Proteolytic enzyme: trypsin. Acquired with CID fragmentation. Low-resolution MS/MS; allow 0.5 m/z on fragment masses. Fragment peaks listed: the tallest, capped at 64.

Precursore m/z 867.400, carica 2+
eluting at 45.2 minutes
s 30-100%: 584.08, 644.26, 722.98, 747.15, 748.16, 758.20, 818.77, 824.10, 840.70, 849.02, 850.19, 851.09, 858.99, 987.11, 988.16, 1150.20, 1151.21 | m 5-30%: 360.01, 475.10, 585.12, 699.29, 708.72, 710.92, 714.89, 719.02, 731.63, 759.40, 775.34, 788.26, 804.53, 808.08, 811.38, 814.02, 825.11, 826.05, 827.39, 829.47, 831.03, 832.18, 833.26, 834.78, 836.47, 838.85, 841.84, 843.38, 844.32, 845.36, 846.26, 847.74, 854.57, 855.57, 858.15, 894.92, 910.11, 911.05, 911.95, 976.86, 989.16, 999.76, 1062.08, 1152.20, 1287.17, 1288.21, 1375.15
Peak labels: 360.01 -> y3, 475.10 -> y4, 722.98 -> y6, 824.10 -> y7, 987.11 -> y8, 1150.20 -> y9, 1287.17 -> y10, 644.26 -> y10++, 708.72 -> y11++, 758.20 -> y12++, 584.08 -> b5, 747.15 -> b6, 910.11 -> b7, 719.02 -> a6, 858.15 -> precursor-H2O++, 858.99 -> precursor-NH3++, 585.12 -> b5 isotope, 748.16 -> b6 isotope, 825.11 -> y7 isotope, 988.16 -> y8 isotope, 1151.21 -> y9 isotope
Possible sequences: {"AFVEHYYTTFDANR": 0.99}
Elemental formula: C80H108N20O24 | Calculated mass: 1732.7845 Da | Backbone bonds with an ion: 9 of 13 | Residues the ladder does not order: A1-F2, T9-F10, A12-R14